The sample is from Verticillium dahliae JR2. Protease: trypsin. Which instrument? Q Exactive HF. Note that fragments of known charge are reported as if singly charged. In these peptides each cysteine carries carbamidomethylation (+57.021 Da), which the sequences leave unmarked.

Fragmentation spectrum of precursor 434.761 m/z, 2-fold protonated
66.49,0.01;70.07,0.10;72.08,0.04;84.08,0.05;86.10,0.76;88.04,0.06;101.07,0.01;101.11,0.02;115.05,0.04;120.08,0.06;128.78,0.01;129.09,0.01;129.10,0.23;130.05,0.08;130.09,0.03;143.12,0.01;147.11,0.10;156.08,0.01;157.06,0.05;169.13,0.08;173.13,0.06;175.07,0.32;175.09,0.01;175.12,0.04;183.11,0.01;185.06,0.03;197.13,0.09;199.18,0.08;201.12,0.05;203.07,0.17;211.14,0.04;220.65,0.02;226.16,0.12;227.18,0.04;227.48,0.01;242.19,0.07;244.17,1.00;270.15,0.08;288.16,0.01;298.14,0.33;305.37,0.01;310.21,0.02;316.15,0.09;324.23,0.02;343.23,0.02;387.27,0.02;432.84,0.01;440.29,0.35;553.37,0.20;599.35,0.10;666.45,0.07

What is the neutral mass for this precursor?
With 1.00728 as the proton mass, (m/z − 1.00728) × 2 = 867.507 Da.

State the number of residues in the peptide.
Residue count: 8.

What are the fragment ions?
y1 (147.11) | y2 (244.17) | y3 (343.23) | y4 (440.29) | y4^2 (220.65) | y5 (553.37) | y6 (666.45) | b2 (203.07) | b3 (316.15) | y1-H2O (129.10) | y1-NH3 (130.09) | y2-H2O (226.16) | b2-H2O (185.06) | b3-H2O (298.14) | a1 (88.04) | a2 (175.07) | a3 (288.16) | int. PV-CO (169.13) | int. SL-CO (173.13) | int. SL-H2O (183.11) | int. PV (197.13) | int. LL-CO (199.18) | int. SL (201.12) | int. LP (211.14) | int. LL (227.18) | int. LPV (310.21) | int. LLP (324.23) | immonium P (70.07) | immonium V (72.08) | immonium K-NH3 (84.08) | immonium L/I (86.10) | immonium K (101.11)

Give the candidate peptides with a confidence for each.
DSLLPVPK
Conf.: 0.99